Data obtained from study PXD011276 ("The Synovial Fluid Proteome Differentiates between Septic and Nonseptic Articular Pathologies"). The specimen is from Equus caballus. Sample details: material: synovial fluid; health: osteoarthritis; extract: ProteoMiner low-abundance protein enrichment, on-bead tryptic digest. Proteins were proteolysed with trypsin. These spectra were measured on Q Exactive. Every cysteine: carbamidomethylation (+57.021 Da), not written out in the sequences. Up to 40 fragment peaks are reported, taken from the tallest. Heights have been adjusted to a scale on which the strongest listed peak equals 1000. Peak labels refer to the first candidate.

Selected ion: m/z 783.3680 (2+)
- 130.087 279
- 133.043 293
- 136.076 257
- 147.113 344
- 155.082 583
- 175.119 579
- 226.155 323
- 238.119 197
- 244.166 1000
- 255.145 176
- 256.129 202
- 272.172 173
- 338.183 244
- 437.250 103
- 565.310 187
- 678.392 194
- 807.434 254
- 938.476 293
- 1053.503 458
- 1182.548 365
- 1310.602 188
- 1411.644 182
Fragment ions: {"y(1) +R": 175.119, "y(2) +Y": 338.183, "y(3) +V": 437.250, "y(4) +Q": 565.310, "y(5) +I": 678.392, "y(6) +E": 807.434, "y(7) +M": 938.476, "y(8) +D": 1053.503, "y(9) +E": 1182.548, "y(10) +Q": 1310.602, "y(11) +T": 1411.644, "b(2) +GP": 155.082, "b(3) +T": 256.129, "b(3)-H2O": 238.119, "immonium Y": 136.076}
Best hit: GPTQEDMEIQVYR (confidence 99%)
Modifications: none
Elemental formula: C66H104N18O24S
Share of listed intensity explained: 62%
Bonds covered: 11 of 12
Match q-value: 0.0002
Protein's organism: Equus caballus
Neutral mass: 1564.721 Da
Order not fixed by the main ion series: G1-P2